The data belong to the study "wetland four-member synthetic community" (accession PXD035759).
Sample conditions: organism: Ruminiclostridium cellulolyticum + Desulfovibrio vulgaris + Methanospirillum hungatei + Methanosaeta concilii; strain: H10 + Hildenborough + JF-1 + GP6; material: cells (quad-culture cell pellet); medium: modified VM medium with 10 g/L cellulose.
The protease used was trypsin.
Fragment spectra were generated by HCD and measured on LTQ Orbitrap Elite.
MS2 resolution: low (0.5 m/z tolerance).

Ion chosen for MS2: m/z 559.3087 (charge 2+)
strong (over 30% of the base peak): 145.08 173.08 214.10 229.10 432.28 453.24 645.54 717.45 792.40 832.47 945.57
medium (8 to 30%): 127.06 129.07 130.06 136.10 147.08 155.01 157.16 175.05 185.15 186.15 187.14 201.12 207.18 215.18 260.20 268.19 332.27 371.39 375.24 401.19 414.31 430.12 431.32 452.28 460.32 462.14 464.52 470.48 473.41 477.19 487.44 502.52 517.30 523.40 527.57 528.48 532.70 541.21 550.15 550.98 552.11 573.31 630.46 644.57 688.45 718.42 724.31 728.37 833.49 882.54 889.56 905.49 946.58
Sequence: ATLDSIQEIK
Probability correct: 99%
Next best: none in contention
Mods: none
Formula: C48H84N12O18
Mass error: +0.2 ppm
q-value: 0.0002
Source protein: peptidylprolyl isomerase (Ccel_3089, B8I055)
Residues: 96-105
Organism: Ruminiclostridium cellulolyticum
Observed mass: 1116.603 Da
Stretches of unproven order: A1-T2, Q7-E8
Fragment matches:
145.08: a2
147.08: y1
173.08: b2
260.20: y2
268.19: b3-18
401.19: b4
473.41: y8^2
517.30: y4
630.46: y5
717.45: y6
718.42: y6+i
832.47: y7
833.49: y7+i
945.57: y8
946.58: y8+i